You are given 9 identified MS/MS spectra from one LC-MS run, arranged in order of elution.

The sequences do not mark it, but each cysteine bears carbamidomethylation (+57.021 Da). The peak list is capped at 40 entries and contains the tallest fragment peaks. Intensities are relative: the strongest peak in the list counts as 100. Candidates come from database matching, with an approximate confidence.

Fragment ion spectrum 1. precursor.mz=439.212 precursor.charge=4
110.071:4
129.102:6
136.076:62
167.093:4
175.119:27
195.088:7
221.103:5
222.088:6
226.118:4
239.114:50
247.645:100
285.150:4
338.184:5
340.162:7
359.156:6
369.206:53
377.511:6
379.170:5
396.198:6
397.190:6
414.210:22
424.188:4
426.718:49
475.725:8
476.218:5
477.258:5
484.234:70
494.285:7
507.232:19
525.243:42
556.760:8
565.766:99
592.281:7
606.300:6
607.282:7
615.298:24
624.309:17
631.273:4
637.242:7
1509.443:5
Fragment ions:
mz,ion
175.119,y1 +R
494.285,y3 +YR
247.645,y3++
369.206,y5++ +KD
426.718,y6++ +D
484.234,y7++ +D
565.766,y8++ +Y
377.511,y8+++
615.298,y9++ +V
239.114,b2 +TH
340.162,b3 +T
525.243,b5 +GQ
624.309,b6 +V
477.258,y3-NH3
592.281,y4-NH3
475.725,y7-NH3++
556.760,y8-H2O++
221.103,b2-H2O
379.170,b4-H2O
507.232,b5-H2O
606.300,b6-H2O
607.282,b6-NH3
359.156,int(DDK)
110.071,imm(H)
136.076,imm(Y)
Candidates, best first: {"THTGQVYDDKDYRR": "confident"}

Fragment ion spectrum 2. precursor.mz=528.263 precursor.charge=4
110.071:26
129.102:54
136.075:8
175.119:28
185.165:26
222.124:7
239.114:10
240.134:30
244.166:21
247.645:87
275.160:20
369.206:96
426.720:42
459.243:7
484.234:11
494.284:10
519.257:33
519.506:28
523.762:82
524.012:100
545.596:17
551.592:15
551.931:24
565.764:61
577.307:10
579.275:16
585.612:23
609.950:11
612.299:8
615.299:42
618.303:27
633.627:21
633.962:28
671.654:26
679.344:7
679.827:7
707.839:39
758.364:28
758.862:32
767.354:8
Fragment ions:
mz,ion
175.119,y1 +R
494.284,y3 +YR
247.645,y3++
369.206,y5++ +KD
426.720,y6++ +D
484.234,y7++ +D
565.764,y8++ +Y
615.299,y9++ +V
707.839,y11++ +GQ
758.364,y12++ +T
551.592,y13+++ +H
618.303,y15+++ +VT
240.134,b2-H2O
577.307,b5-H2O
679.344,b6-NH3
523.762,parent-H2O++++
239.114,int(TH)
110.071,imm(H)
136.075,imm(Y)
524.012,parent-H2O++++ isotope
551.931,y13+++ isotope
758.862,y12++ isotope
Candidates, best first: {"EKVTHTGQVYDDKDYRR": "confident"}

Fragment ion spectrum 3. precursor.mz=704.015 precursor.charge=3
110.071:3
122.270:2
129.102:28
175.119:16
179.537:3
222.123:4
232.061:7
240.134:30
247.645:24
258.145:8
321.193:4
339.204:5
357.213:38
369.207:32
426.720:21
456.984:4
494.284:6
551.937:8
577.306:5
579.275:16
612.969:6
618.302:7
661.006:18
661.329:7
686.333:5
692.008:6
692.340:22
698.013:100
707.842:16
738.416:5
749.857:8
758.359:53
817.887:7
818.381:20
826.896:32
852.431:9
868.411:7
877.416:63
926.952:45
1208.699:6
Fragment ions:
mz,ion
175.119,y1 +R
494.284,y3 +YR
247.645,y3++
369.207,y5++ +KD
852.431,y6 +D
426.720,y6++
707.842,y11++
758.359,y12++ +T
826.896,y13++ +H
877.416,y14++ +T
926.952,y15++ +V
618.302,y15+++
258.145,b2 +EK
357.213,b3 +V
749.857,y12-NH3++
817.887,y13-H2O++
818.381,y13-NH3++
868.411,y14-H2O++
240.134,b2-H2O
339.204,b3-H2O
577.306,b5-H2O
698.013,parent-H2O+++
110.071,imm(H)
Candidates, best first: {"EKVTHTGQVYDDKDYRR": "confident"}

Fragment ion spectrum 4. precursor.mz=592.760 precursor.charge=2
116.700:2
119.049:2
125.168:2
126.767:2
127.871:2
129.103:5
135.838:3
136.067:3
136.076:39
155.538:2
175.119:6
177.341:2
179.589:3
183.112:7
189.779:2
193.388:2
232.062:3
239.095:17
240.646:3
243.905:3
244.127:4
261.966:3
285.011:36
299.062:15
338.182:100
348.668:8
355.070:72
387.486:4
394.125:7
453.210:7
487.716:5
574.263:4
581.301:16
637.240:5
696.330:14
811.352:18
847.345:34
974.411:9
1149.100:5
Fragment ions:
mz,ion
175.119,y1 +R
338.182,y2 +Y
453.210,y3 +D
581.301,y4 +K
696.330,y5 +D
348.668,y5++
811.352,y6 +D
974.411,y7 +Y
487.716,y7++
847.345,b7
183.112,a2
244.127,int(DK)
394.125,int(YDD)
136.076,imm(Y)
Candidates, best first: {"(-17.03)-QVYDDKDYR": "probable"}

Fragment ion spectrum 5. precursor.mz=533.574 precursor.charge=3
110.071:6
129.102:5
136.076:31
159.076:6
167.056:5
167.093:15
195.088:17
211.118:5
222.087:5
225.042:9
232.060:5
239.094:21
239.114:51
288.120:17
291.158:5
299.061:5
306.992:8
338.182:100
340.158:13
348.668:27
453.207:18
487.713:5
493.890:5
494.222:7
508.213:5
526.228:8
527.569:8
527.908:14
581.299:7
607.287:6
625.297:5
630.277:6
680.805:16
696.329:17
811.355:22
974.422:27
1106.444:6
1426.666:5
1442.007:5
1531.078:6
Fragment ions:
mz,ion
338.182,y2 +YR
453.207,y3 +D
581.299,y4 +K
291.158,y4++
696.329,y5 +D
348.668,y5++
811.355,y6 +D
974.422,y7 +Y
487.713,y7++
630.277,y10++ +GQ(+0.98)V
680.805,y11++ +T
239.114,b2 +TH
340.158,b3 +T
526.228,b5 +GQ(+0.98)
625.297,b6 +V
508.213,b5-H2O
607.287,b6-H2O
211.118,a2
527.569,parent-H2O+++
527.908,parent-NH3+++
159.076,int(TG)
288.120,int(TGQ(+0.98))
110.071,imm(H)
136.076,imm(Y)
Candidates, best first: {"THTGQ(+0.98)VYDDKDYR": "confident"}

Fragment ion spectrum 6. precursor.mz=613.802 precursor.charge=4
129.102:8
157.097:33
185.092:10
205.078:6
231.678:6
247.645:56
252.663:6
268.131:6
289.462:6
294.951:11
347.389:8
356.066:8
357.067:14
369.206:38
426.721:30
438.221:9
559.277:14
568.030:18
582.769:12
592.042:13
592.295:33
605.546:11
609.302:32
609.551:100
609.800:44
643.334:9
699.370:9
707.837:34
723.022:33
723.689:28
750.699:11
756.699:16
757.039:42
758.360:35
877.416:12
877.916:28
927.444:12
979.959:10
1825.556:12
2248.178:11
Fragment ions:
mz,ion
247.645,y3++ +YRR
609.302,y4 +D
369.206,y5++ +K
426.721,y6++ +D
707.837,y11++
758.360,y12++ +T
877.416,y14++ +TH
723.022,y18+++
756.699,y19+++ +T
592.042,y20++++ +P
185.092,b2 +SP
699.370,b7
979.959,b18++
268.131,b3-H2O
157.097,a2
609.551,parent-NH3++++
592.295,y20++++ isotope
609.800,parent-NH3++++ isotope
757.039,y19+++ isotope
Candidates, best first: {"SPTGEKVTHTGQVYDDKDYRR": "probable"}

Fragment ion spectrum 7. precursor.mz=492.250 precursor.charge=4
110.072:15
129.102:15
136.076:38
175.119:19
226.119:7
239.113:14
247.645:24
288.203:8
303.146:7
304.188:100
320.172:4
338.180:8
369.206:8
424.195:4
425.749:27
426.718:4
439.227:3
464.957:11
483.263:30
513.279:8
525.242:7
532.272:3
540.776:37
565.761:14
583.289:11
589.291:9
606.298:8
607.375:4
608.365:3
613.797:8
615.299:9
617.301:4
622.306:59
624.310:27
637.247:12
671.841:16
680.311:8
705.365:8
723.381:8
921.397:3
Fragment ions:
mz,ion
288.203,y2 +RI
304.188,y4++ +YR
425.749,y6++ +KD
483.263,y7++ +D
540.776,y8++ +D
622.306,y9++ +Y
671.841,y10++ +V
589.291,y14+++
338.180,b3 +VTH
439.227,b4 +T
624.310,b6 +GQ
723.381,b7 +V
680.311,b12++
320.172,b3-H2O
606.298,b6-H2O
705.365,b7-H2O
613.797,b11-H2O++
239.113,int(TH)
424.195,int(HTGQ)
110.072,imm(H)
136.076,imm(Y)
Candidates, best first: {"VTHTGQVYDDKDYRRI": "confident"}

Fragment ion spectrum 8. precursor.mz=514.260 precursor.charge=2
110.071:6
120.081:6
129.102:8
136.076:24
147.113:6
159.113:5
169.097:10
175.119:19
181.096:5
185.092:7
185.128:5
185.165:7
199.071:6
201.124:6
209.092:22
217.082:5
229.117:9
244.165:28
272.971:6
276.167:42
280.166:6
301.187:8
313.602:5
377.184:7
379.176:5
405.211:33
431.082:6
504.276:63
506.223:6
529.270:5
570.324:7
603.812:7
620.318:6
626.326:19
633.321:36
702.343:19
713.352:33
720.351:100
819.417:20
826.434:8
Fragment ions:
mz,ion
175.119,y1 +R
276.167,y2 +T
405.211,y3 +E
504.276,y4 +V
633.321,y5 +E
720.351,y6 +S
819.417,y7 +V
209.092,b2 +(-17.03)-QP
702.343,y6-H2O
377.184,b4-H2O
506.223,b5-H2O
181.096,a2
280.166,a3
199.071,int(SE-H2O)
201.124,int(EV-CO)
217.082,int(SE)
229.117,int(EV)
Candidates, best first: {"(-17.03)-QPVSEVETR": "probable"}

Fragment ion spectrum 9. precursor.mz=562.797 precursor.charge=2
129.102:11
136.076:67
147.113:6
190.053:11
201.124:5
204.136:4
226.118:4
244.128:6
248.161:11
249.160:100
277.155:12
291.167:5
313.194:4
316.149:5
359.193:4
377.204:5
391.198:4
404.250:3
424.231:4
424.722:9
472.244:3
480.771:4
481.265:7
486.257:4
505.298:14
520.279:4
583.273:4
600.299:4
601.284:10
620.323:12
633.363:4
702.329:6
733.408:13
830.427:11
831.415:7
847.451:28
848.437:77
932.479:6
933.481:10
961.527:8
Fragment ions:
mz,ion
147.113,y1 +K
248.161,y2 +T
377.204,y3 +E
505.298,y4 +K
620.323,y5 +D
733.408,y6 +L
848.437,y7 +N(+0.98)
424.722,y7++
961.527,y8 +I
481.265,y8++
277.155,b2 +YI
129.102,y1-H2O
359.193,y3-H2O
830.427,y7-H2O
831.415,y7-NH3
249.160,a2
244.128,int(DK)
472.244,int(N(+0.98)LDK)
486.257,int(LDKE)
136.076,imm(Y)
Candidates, best first: {"YIN(+0.98)LDKETK": "confident"}

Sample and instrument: This one is from Homo sapiens. Precursors were fragmented using HCD.